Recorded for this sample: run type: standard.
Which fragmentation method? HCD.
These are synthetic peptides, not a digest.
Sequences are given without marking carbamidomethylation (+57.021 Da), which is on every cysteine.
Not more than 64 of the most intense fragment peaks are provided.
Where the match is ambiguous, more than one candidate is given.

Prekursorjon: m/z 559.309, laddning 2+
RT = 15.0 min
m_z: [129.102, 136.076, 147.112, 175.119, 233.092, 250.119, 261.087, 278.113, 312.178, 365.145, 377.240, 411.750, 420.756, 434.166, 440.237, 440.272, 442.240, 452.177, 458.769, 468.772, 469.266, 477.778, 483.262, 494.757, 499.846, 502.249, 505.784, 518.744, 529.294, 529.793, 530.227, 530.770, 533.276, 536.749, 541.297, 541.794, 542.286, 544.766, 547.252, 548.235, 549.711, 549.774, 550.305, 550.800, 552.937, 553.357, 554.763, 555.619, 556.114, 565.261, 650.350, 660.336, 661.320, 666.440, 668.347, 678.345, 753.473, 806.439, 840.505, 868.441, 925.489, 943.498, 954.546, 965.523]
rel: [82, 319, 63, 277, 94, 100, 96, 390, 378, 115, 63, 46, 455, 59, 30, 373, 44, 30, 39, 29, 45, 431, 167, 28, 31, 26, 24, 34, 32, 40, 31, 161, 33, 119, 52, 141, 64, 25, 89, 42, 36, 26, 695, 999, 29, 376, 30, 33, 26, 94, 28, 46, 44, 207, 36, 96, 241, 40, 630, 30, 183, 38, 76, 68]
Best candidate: YNSSLIKHR, almost certain, 99%
PTMs: none; Elemental formula: C49H80N16O14; Theoretical neutral mass: 1116.6040 Da; Bonds covered: 8 of 8; Neutral mass: 1116.603 Da
Labelled peaks: 175.119 -> y1; 312.178 -> y2; 440.272 -> y3; 553.357 -> y4; 666.440 -> y5; 753.473 -> y6; 377.240 -> y6^2; 840.505 -> y7; 420.756 -> y7^2; 954.546 -> y8; 477.778 -> y8^2; 278.113 -> b2; 365.145 -> b3; 452.177 -> b4; 565.261 -> b5; 678.345 -> b6; 806.439 -> b7; 943.498 -> b8; 411.750 -> y7-18^2; 468.772 -> y8-18^2; 469.266 -> y8-17^2; 261.087 -> b2-17; 434.166 -> b4-18; 547.252 -> b5-18; 548.235 -> b5-17; 660.336 -> b6-18; 661.320 -> b6-17; 925.489 -> b8-18; 250.119 -> a2; 650.350 -> a6; 550.305 -> precursor-18^2; 550.800 -> precursor-17^2; 136.076 -> immonium Y